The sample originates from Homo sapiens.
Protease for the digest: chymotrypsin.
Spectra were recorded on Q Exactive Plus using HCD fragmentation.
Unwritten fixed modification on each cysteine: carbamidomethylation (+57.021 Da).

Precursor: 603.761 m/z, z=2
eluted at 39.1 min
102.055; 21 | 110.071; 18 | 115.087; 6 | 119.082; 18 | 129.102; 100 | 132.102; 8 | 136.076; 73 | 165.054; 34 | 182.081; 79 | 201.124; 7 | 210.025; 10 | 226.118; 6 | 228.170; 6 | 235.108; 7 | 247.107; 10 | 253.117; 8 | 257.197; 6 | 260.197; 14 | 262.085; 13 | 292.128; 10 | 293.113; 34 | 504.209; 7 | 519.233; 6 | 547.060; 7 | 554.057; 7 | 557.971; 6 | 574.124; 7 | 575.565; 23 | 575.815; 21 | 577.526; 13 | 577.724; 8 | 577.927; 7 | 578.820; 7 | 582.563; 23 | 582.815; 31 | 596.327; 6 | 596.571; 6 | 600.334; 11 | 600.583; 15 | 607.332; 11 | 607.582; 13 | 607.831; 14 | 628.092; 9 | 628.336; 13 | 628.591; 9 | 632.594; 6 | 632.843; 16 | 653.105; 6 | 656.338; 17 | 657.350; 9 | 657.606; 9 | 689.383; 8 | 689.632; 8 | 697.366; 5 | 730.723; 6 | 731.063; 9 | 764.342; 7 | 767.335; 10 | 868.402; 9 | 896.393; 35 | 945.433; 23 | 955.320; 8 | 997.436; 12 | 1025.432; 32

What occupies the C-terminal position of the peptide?
That is tyrosine (Y).

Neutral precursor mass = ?
1205.507 Da, which is the difference m/z − 1.00728 multiplied by 2.

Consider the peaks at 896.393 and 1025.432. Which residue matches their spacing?
The distance between the peaks is 129.039, which fits the residue mass of glutamate (E), 129.043.

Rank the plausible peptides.
TCTRFTEEY - probable, 90%

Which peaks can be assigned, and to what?
imm. E = 102.06 | imm. Y = 136.08 | y1+ = 182.08 | b2+ = 262.09 | y2-H2O+ = 293.11 | b8-H2O++ = 504.21 | b4+ = 519.23 | a7+ = 868.40 | b7+ = 896.39 | y7+ = 945.43 | a8+ = 997.44 | b8+ = 1025.43

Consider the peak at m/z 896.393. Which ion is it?
The ion b7+ accounts for m/z 896.393: the first 7 residues (TCTRFTE), charge 1+.